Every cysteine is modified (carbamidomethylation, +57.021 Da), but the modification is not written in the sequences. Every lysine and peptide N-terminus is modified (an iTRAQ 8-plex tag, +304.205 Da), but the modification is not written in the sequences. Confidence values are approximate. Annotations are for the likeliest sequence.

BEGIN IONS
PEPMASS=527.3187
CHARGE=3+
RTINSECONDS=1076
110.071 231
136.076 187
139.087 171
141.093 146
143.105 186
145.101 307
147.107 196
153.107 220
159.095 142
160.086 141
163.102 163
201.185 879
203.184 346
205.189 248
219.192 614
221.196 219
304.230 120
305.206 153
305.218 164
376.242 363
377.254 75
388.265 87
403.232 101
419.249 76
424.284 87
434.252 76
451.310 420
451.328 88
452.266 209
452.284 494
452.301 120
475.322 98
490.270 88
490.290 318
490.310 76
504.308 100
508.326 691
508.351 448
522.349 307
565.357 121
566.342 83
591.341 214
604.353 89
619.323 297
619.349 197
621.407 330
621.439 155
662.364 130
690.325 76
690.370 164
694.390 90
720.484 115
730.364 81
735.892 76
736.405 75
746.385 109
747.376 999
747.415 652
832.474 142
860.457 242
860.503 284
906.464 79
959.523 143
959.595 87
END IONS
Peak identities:
- y1, 451.310
- y2, 508.351
- y3, 621.439
- y4, 720.484
- b1, 376.242
- b2, 490.290
- b3, 619.323
- b4, 690.370
- b5, 747.376
- b6, 860.457
- b7, 959.523
- b5-NH3, 730.364
- a3, 591.341
- a4, 662.364
- a6, 832.474
- whole tag, 305.206
Peptide call: ANEAGIVLGK
P(correct): 99%
Modifications: only the fixed ones | Formula: C56[13C]14H122N18[15N]2O20 | Precursor mass error: -13.4 ppm | Explained intensity: 31% | Bond coverage: 9 of 9 | Measured neutral mass: 1578.934 Da

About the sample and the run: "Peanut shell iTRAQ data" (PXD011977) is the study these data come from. Sample origin: Arachis hypogaea. Conditions of this sample: run type: fraction series; material: shell; extract: high-pH reversed-phase peptide fraction; itraq channels: mixed treatment conditions. Digestion: trypsin. Spectra from TripleTOF 5600.